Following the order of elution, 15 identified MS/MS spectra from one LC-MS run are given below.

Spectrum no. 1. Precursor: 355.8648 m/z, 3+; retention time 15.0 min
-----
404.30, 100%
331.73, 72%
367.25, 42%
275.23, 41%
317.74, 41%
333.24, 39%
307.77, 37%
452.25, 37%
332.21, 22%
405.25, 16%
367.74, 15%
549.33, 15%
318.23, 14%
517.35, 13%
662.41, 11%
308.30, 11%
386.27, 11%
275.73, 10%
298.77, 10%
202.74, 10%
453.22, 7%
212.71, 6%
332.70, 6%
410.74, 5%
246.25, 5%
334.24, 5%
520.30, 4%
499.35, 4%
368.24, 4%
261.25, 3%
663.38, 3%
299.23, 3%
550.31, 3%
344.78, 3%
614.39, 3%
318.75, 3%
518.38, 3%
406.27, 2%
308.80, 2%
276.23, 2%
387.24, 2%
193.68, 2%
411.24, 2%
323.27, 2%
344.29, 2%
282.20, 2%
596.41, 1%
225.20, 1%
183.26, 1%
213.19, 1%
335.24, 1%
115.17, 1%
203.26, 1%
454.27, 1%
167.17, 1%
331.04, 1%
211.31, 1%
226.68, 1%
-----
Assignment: SHQVPLASAR (confidence 0.99)
Precursor mass error: -0.1 ppm | Share of listed intensity explained: 73% | Organism: Bifidobacterium longum | Observed mass: 1064.573 Da
Fragment matches:
404.30  y4
331.73  b6(2+)
367.25  b7(2+)
275.23  b5(2+)
333.24  y3
307.77  y6(2+)
452.25  b4
405.25  y4 isotope
549.33  b5
517.35  y5
662.41  b6
386.27  y4-H2O
298.77  y6-H2O(2+)
202.74  y4(2+)
453.22  b4 isotope
410.74  b8(2+)
246.25  y2
499.35  y5-H2O
663.38  b6 isotope
550.31  b5 isotope
614.39  y6
518.38  y5 isotope
387.24  y4-H2O isotope

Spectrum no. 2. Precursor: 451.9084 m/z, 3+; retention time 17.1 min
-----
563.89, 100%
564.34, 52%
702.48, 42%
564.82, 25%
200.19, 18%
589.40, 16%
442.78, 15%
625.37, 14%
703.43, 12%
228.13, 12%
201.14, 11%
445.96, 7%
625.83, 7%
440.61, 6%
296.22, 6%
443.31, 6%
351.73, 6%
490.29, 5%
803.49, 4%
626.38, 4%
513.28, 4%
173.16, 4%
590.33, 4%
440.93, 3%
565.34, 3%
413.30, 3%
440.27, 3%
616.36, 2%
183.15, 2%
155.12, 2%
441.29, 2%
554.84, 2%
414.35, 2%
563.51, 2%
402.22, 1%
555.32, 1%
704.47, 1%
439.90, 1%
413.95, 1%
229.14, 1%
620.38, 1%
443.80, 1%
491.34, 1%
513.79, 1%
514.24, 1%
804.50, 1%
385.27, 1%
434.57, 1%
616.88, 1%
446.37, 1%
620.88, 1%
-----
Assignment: NITQSGDHIVAAK (confidence 0.90)
Precursor mass error: -1.1 ppm | Share of listed intensity explained: 33% | Organism: Bifidobacterium longum | Observed mass: 1352.703 Da
Fragment matches:
563.89  y11(2+)
200.19  a2 or y2-H2O
228.13  b2
445.96  precursor-H2O(3+)
513.28  y10(2+)

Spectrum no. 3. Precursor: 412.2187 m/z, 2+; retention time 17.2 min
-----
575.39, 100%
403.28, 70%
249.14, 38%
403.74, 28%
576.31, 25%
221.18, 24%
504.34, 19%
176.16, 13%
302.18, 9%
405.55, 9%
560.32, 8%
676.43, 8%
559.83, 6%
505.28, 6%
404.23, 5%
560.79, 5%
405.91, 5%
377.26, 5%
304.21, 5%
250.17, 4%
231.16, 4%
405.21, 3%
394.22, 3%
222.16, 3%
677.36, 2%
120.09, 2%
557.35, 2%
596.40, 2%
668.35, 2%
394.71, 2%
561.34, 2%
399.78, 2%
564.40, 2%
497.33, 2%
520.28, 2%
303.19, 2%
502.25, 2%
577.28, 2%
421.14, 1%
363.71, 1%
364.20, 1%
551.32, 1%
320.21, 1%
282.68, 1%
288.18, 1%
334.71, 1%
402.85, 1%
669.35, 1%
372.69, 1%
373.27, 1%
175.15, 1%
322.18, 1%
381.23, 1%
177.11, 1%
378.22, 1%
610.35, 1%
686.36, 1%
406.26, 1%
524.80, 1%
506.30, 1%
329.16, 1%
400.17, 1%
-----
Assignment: FTATVER (confidence 0.99)
Precursor mass error: -0.9 ppm | Share of listed intensity explained: 53% | Organism: Bifidobacterium longum | Observed mass: 822.423 Da
Fragment matches:
575.39  y5
249.14  b2
576.31  y5 isotope
221.18  a2
504.34  y4
302.18  b3-H2O
676.43  y6
505.28  y4 isotope
304.21  y2
231.16  b2-H2O
677.36  y6 isotope
557.35  y5-H2O

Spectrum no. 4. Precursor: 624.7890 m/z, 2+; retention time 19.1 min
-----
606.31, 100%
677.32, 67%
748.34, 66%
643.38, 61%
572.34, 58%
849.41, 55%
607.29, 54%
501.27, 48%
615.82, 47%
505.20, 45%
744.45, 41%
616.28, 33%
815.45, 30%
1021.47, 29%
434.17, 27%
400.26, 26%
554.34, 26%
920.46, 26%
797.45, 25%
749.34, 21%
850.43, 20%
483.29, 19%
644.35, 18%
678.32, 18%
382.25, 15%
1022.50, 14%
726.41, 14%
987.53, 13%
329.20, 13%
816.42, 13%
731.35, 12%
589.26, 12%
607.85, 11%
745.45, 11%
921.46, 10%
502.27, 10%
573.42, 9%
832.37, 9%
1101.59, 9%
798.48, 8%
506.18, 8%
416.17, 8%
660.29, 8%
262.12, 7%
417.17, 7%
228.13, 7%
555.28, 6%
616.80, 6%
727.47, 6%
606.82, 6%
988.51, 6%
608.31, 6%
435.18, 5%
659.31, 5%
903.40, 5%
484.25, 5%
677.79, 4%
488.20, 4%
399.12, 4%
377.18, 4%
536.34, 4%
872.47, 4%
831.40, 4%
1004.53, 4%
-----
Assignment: GAVTATAATAGDNE (confidence 0.99)
Precursor mass error: +0.4 ppm | Share of listed intensity explained: 88% | Organism: Bifidobacterium longum | Observed mass: 1247.563 Da
Fragment matches:
606.31  y6
677.32  y7
748.34  y8
643.38  b8
572.34  b7
849.41  y9
501.27  b6
615.82  precursor-H2O(2+)
505.20  y5
744.45  b9
815.45  b10
1021.47  y11
434.17  y4
400.26  b5
554.34  b7-H2O
920.46  y10
797.45  b10-H2O
749.34  y8 isotope
850.43  y9 isotope
483.29  b6-H2O
644.35  b8 isotope
382.25  b5-H2O
1022.50  y11 isotope
726.41  b9-H2O
987.53  b12
329.20  b4
816.42  b10 isotope
731.35  y8-NH3
589.26  y6-NH3
745.45  b9 isotope
921.46  y10 isotope
502.27  b6 isotope
573.42  b7 isotope
832.37  y9-NH3
1101.59  b13
798.48  b10-H2O isotope
506.18  y5 isotope
416.17  y4-H2O
660.29  y7-NH3
262.12  y2
228.13  b3
555.28  b7-H2O isotope
727.47  b9-H2O isotope
988.51  b12 isotope
435.18  y4 isotope
659.31  y7-H2O
903.40  y10-NH3
488.20  y5-NH3
377.18  y3
872.47  b11
831.40  y9-H2O
1004.53  y11-NH3

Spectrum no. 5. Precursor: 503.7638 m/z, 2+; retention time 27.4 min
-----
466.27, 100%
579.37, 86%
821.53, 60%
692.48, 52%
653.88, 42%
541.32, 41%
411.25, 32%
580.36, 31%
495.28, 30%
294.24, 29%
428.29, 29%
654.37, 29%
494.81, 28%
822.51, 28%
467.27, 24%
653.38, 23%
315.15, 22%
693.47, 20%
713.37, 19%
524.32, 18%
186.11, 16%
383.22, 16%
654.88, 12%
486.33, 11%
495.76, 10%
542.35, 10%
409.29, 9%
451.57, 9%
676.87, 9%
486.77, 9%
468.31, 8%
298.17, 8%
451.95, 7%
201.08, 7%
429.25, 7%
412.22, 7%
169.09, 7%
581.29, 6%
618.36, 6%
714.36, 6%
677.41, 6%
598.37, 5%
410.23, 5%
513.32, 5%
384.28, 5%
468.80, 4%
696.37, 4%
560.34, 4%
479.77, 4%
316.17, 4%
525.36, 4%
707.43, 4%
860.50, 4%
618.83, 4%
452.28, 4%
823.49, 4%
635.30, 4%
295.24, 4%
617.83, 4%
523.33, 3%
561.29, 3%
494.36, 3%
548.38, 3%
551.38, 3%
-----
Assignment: ANELLGDFK (confidence 0.99)
Precursor mass error: -0.1 ppm | Share of listed intensity explained: 69% | Organism: Bifidobacterium longum | Observed mass: 1005.513 Da
Fragment matches:
466.27  y4
579.37  y5
821.53  y7
692.48  y6
541.32  b5
411.25  y7(2+) or b4-NH3
580.36  y5 isotope
294.24  y2
428.29  b4
494.81  precursor-H2O(2+)
822.51  y7 isotope
467.27  y4 isotope
315.15  b3
693.47  y6 isotope
713.37  b7
524.32  b5-NH3
186.11  b2
542.35  b5 isotope
409.29  y3
298.17  b3-NH3
429.25  b4 isotope
169.09  b2-NH3
714.36  b7 isotope
598.37  b6
513.32  a5
696.37  b7-NH3
525.36  b5-NH3 isotope
860.50  b8
523.33  b5-H2O

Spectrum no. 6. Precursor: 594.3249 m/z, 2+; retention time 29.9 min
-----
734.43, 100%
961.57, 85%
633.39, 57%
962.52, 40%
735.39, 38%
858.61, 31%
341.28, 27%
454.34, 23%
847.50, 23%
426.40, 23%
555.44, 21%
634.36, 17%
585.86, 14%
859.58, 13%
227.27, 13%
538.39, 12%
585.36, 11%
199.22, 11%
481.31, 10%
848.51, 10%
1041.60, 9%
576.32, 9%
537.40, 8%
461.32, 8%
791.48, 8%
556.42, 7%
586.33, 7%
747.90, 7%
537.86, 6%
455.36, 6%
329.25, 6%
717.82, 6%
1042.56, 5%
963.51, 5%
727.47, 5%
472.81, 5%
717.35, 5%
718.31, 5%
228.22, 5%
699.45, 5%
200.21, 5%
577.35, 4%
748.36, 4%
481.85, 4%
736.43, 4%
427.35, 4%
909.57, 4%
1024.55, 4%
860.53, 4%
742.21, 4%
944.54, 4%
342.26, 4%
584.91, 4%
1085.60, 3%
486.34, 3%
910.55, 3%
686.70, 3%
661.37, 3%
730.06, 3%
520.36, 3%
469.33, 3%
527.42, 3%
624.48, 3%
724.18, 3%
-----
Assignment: LLNITGDWQK (confidence 0.99)
Precursor mass error: +0.5 ppm | Share of listed intensity explained: 77% | Organism: Bifidobacterium longum | Observed mass: 1186.635 Da
Fragment matches:
734.43  y6
961.57  y8
633.39  y5
962.52  y8 isotope
735.39  y6 isotope
341.28  b3
454.34  b4
847.50  y7
426.40  a4
555.44  b5
634.36  y5 isotope
227.27  b2
538.39  b5-NH3
585.36  precursor-H2O(2+)
199.22  a2
481.31  y8(2+)
848.51  y7 isotope
1041.60  b9
576.32  y4
537.40  b5-H2O
461.32  y3
556.42  b5 isotope
537.86  y9(2+)
455.36  b4 isotope
1042.56  b9 isotope
727.47  b7
717.35  y6-NH3
699.45  a7
577.35  y4 isotope
1024.55  b9-NH3
944.54  y8-NH3
527.42  a5

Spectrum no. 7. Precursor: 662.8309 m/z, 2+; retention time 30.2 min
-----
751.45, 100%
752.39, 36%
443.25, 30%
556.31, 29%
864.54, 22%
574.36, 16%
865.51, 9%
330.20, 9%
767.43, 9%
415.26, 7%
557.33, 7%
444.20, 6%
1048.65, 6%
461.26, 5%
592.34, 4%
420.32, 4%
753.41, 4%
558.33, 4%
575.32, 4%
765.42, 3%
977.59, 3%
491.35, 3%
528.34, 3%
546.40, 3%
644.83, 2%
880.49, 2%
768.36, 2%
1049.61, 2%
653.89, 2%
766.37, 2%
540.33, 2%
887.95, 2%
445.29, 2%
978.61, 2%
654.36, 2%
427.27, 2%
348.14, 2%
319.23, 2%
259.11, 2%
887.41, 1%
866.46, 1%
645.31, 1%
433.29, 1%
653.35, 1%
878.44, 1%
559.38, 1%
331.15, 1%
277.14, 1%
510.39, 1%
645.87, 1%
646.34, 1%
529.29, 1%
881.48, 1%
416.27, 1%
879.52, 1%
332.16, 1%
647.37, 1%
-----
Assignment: EM[+15.9949]ALLPYATSGR (confidence 0.99)
Precursor mass error: -1.5 ppm | Share of listed intensity explained: 75% | Organism: Bifidobacterium longum | Observed mass: 1323.647 Da
Fragment matches:
751.45  y7
752.39  y7 isotope
443.25  b4-H2O
556.31  b5-H2O
864.54  y8
574.36  b5
865.51  y8 isotope
330.20  b3-H2O
1048.65  y10
461.26  b4
420.32  y4
575.32  b5 isotope
977.59  y9
491.35  y5
546.40  a5
1049.61  y10 isotope
653.89  precursor-H2O(2+)

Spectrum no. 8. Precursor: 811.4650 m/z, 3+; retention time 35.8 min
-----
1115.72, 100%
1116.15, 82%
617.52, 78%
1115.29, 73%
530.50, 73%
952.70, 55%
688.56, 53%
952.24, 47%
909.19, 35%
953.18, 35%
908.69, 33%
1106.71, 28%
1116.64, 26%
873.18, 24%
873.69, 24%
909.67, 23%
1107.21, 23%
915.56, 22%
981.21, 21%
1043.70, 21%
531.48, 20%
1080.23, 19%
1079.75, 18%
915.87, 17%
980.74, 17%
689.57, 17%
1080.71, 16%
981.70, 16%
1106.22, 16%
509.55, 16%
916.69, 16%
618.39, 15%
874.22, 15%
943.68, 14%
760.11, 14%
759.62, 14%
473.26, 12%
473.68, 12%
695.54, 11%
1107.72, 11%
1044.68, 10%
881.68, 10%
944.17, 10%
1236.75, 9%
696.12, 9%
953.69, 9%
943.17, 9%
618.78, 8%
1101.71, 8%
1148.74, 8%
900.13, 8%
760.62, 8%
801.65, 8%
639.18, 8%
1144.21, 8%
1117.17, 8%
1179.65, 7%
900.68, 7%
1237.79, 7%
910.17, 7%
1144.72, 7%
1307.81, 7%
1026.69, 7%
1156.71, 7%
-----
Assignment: KPAVIPVLEVTEIQNLASGPTAGK (confidence 0.90)
Precursor mass error: +1.9 ppm | Share of listed intensity explained: 43% | Organism: Bifidobacterium longum | Observed mass: 2431.373 Da
Fragment matches:
617.52  y7
1115.29  b22(2+)
530.50  y6
688.56  y8
952.24  b18(2+)
908.69  b17(2+)
873.18  b16(2+)
915.56  y10
1043.70  y11
531.48  y6 isotope
1079.75  b21(2+)
980.74  b19(2+)
689.57  y8 isotope
509.55  b5
618.39  y7 isotope
759.62  b14(2+)
695.54  b13(2+)
1044.68  y11 isotope
943.17  b18-H2O(2+)
639.18  b12(2+)
1026.69  y11-NH3
1156.71  y12

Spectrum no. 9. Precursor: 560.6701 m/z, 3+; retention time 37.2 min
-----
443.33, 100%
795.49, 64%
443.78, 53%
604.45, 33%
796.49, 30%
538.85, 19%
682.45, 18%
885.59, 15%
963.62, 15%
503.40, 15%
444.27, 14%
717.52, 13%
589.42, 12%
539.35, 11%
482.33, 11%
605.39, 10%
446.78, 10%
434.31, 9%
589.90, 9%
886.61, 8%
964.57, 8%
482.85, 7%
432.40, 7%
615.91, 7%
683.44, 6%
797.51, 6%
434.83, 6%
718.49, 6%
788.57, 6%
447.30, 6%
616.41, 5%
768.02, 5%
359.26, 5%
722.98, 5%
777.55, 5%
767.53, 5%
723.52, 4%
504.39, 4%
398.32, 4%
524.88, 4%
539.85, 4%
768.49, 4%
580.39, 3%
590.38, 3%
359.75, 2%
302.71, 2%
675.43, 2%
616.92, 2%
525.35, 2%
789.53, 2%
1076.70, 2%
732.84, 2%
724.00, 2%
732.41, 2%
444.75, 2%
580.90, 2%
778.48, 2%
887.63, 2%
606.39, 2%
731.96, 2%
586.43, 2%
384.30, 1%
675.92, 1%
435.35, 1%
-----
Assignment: IPATLEGLPAITATLAK (confidence 0.90)
Precursor mass error: +0.9 ppm | Share of listed intensity explained: 73% | Organism: Bifidobacterium longum | Observed mass: 1678.988 Da
Fragment matches:
443.33  y9(2+)
795.49  b8
604.45  y6
796.49  b8 isotope
538.85  b11(2+)
682.45  b7
885.59  y9
963.62  b10
503.40  y5
717.52  y7
589.42  b12(2+)
482.33  b10(2+)
605.39  y6 isotope
446.78  b9(2+)
434.31  y9-H2O(2+)
886.61  y9 isotope
964.57  b10 isotope
432.40  y4
615.91  b13-H2O(2+)
683.44  b7 isotope
718.49  y7 isotope
788.57  y8
359.26  y7(2+)
722.98  b15-H2O(2+)
777.55  b8-H2O
504.39  y5 isotope
398.32  b8(2+)
580.39  b12-H2O(2+)
302.71  y6(2+)
675.43  b14(2+)
789.53  y8 isotope
1076.70  b11
778.48  b8-H2O isotope

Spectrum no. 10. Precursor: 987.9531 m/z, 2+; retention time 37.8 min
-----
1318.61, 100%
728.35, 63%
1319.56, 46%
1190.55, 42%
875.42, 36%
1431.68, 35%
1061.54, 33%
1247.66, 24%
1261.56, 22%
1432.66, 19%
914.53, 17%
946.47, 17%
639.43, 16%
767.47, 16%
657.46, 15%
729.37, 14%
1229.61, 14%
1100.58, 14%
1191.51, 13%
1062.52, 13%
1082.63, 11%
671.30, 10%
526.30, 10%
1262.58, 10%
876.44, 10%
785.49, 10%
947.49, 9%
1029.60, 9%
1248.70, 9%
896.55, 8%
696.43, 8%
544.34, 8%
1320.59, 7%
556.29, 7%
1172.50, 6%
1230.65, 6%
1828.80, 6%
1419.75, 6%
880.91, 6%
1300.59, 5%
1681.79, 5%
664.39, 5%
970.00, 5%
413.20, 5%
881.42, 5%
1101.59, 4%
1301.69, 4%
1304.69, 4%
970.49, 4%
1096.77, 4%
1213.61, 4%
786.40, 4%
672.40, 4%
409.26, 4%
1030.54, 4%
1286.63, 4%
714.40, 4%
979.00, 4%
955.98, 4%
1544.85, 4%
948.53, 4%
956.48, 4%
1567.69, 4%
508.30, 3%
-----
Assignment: TLTDILGAEDAFGDM[+15.9949]DFK (confidence 0.99)
Precursor mass error: -0.6 ppm | Share of listed intensity explained: 93% | Organism: Bifidobacterium longum | Observed mass: 1973.892 Da
Fragment matches:
1318.61  y12
728.35  y6
1319.56  y12 isotope
1190.55  y10
875.42  y7
1431.68  y13
1061.54  y9
1247.66  b12
1261.56  y11
1432.66  y13 isotope
914.53  b9
946.47  y8
639.43  b6-H2O
767.47  b8-H2O
657.46  b6
729.37  y6 isotope
1229.61  b12-H2O
1100.58  b11
1191.51  y10 isotope
1062.52  y9 isotope
1082.63  b11-H2O
671.30  y5
526.30  b5-H2O
1262.58  y11 isotope
876.44  y7 isotope
785.49  b8
947.49  y8 isotope
1029.60  b10
1248.70  b12 isotope
896.55  b9-H2O
696.43  b7-H2O
544.34  b5
556.29  y4
1172.50  y10-H2O
1828.80  b17
1419.75  b14
880.91  y16(2+)
1300.59  y12-H2O
1681.79  b16
413.20  b4-H2O
1101.59  b11 isotope
1301.69  y12-H2O isotope
1304.69  b13
786.40  b8 isotope
672.40  y5 isotope
409.26  y3
1030.54  b10 isotope
1286.63  b13-H2O
714.40  b7
979.00  precursor-H2O(2+)
1544.85  y14

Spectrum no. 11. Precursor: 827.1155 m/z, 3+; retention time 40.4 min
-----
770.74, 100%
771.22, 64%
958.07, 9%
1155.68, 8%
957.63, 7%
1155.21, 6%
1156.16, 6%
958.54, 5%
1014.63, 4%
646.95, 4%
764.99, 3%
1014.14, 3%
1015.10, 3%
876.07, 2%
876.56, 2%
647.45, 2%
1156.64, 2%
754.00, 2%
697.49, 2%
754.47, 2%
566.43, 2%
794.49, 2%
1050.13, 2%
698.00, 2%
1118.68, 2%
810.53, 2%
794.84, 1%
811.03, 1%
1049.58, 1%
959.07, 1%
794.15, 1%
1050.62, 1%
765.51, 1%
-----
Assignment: VAPNAIYMLITNPVDIATHVAQK (confidence 0.90)
Precursor mass error: -2.3 ppm | Share of listed intensity explained: 48% | Organism: Bifidobacterium longum | Observed mass: 2478.325 Da
Fragment matches:
770.74  y21(3+)
957.63  y17(2+)
1155.21  y21(2+)
646.95  y12(2+)
1014.14  y18(2+)
876.07  y16(2+)

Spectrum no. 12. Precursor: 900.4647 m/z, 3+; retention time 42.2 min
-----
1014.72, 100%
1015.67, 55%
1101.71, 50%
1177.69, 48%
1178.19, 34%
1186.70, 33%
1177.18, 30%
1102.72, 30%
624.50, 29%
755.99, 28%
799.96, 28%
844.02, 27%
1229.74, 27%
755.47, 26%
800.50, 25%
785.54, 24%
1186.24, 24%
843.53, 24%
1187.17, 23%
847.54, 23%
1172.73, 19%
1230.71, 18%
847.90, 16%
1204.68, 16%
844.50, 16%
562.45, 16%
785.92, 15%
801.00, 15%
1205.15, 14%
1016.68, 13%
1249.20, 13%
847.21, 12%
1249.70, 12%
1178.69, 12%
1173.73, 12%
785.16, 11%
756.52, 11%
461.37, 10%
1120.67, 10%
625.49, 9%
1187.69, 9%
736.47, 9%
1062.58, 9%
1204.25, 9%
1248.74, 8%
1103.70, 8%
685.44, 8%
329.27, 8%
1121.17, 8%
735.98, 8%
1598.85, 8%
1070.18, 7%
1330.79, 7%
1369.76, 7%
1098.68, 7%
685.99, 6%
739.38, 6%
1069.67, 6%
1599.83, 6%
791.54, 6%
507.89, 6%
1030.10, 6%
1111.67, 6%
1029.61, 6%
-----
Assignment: AAWPVVDPYVEAATGASPELLTWAGK (confidence 0.90)
Precursor mass error: +3.0 ppm | Share of listed intensity explained: 54% | Organism: Bifidobacterium longum | Observed mass: 2698.372 Da
Fragment matches:
1014.72  y9
1015.67  y9 isotope
1101.71  y10
1177.18  y23-H2O(2+)
1102.72  y10 isotope
624.50  b6
799.96  b16(2+)
1229.74  y12
755.47  b15-H2O(2+)
1186.24  y23(2+)
843.53  b17(2+)
1172.73  y11
1230.71  y12 isotope
562.45  y5
1173.73  y11 isotope
461.37  y4
625.49  b6 isotope
1204.25  b23-H2O(2+)
1248.74  b24(2+)
685.44  b13(2+)
329.27  b3
735.98  b14(2+)
1598.85  b16
1330.79  y13
1369.76  b13
1098.68  b10
739.38  b7
1069.67  b21(2+)
1599.83  b16 isotope
507.89  y9(2+)
1029.61  y20-H2O(2+)

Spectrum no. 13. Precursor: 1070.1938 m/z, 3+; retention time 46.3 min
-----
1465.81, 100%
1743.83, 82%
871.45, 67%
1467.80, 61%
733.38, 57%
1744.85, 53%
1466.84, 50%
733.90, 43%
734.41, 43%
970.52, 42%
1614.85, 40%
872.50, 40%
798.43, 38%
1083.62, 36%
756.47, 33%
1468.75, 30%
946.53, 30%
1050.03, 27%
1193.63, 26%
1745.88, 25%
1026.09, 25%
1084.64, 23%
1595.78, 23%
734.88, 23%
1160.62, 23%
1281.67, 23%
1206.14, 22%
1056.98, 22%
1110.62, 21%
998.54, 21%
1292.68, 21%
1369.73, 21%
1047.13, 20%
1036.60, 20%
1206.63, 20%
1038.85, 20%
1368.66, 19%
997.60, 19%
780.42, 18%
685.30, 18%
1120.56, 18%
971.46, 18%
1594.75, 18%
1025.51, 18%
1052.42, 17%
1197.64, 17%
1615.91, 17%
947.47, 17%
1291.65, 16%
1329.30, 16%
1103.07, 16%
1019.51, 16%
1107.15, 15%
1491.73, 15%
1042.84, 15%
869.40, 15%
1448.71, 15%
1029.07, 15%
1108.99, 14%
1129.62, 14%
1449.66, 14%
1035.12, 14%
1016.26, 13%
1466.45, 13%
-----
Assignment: AGAPTDATIAQLEEVFEPGDIIVDGGNSFFK (confidence 0.90)
Precursor mass error: -0.5 ppm | Share of listed intensity explained: 54% | Organism: Bifidobacterium longum | Observed mass: 3207.560 Da
Fragment matches:
1465.81  y14
1743.83  b17
871.45  y8
1467.80  b15
733.38  y14(2+)
1744.85  b17 isotope
970.52  y9
1614.85  b16
798.43  b9
1083.62  y10
756.47  y7
1468.75  b15 isotope
1050.03  y19(2+)
1084.64  y10 isotope
1160.62  b23-H2O(2+)
1206.14  y22(2+)
1110.62  b12
1368.66  y13 or b14
997.60  b11
780.42  b9-H2O
685.30  b8
971.46  y9 isotope
1594.75  y15
1615.91  b16 isotope
869.40  b10
1448.71  y14-NH3
1449.66  y14-NH3 isotope

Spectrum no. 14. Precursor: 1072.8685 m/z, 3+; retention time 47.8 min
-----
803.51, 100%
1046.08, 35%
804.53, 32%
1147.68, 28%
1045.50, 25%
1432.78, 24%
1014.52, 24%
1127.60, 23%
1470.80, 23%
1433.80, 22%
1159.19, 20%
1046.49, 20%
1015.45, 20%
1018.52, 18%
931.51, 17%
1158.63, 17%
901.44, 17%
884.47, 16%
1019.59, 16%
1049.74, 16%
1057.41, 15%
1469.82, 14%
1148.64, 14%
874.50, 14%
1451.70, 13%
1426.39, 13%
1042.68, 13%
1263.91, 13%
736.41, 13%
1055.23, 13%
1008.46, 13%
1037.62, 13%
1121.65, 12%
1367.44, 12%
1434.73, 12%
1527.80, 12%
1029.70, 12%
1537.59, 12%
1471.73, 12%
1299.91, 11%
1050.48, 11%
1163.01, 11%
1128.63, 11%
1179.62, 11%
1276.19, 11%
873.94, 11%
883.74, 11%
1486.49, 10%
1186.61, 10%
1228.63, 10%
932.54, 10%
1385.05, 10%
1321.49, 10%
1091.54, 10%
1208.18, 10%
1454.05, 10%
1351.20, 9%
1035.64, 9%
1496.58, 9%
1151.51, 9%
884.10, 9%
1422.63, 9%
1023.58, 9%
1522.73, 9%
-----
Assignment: AQASDDVDVIITEIGGTVGDIESQPFLEAAR (confidence 0.90)
Precursor mass error: +0.1 ppm | Share of listed intensity explained: 47% | Organism: Bifidobacterium longum | Observed mass: 3215.584 Da
Fragment matches:
803.51  y7
804.53  y7 isotope
1147.68  y10
1045.50  y20(2+)
1432.78  y13
1014.52  b10
1127.60  b11
1470.80  b14
1433.80  y13 isotope
1018.52  y9
931.51  y8
1158.63  y22(2+)
901.44  b9
1148.64  y10 isotope
1527.80  b15
1471.73  b14 isotope
1128.63  b11 isotope
873.94  y17(2+)
1486.49  b29(2+)
1228.63  b12
932.54  y8 isotope
1035.64  b21(2+)

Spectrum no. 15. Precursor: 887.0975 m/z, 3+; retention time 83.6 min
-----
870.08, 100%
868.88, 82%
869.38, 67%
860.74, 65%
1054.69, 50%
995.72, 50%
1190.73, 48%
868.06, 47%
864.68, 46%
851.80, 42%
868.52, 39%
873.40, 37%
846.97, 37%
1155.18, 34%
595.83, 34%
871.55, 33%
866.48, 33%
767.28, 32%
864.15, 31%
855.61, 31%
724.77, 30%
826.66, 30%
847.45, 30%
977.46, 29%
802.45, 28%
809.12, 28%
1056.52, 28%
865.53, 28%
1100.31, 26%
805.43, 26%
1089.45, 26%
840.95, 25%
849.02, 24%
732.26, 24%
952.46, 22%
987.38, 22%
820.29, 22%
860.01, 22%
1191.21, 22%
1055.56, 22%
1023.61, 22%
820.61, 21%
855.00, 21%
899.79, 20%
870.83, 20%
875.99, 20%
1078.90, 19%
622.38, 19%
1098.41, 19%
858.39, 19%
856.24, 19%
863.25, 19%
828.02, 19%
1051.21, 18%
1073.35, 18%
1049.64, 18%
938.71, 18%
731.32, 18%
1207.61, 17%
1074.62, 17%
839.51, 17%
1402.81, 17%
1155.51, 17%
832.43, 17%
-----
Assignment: TNDEAEIVLAAAGDVPTQEIMAASDK (confidence 0.90)
Precursor mass error: +0.5 ppm | Share of listed intensity explained: 13% | Organism: Bifidobacterium longum | Observed mass: 2658.271 Da
Fragment matches:
1190.73  y11
864.68  y8
767.28  y15(2+)
847.45  y8-NH3
802.45  y16(2+)
865.53  y8 isotope
622.38  y6
731.32  y14(2+)

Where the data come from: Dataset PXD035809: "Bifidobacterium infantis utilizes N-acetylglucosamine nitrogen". The study covers Bifidobacterium longum subsp. infantis and Bifidobacterium longum subsp. infantis ATCC 15697 = JCM 1222 = DSM 20088. Mid-exponential cell pellets, PBS-washed, lysed in SDS and sonicated; S-Trap reduction, alkylation and trypsin digestion; ZipTip C18 cleanup; Easy-nLC 1000 nanoLC on Orbitrap Fusion, label-free, PEAKS search with 15N as a variable modification. The sample: strain: ATCC 15697 (UMA 272); material: cells; medium: modified MRS with L-cysteine 0.03% only; time: mid-exponential phase. The peptides come from proteins digested with trypsin. Mass spectrometer: Orbitrap Fusion. Fragment tolerance: 0.5 m/z.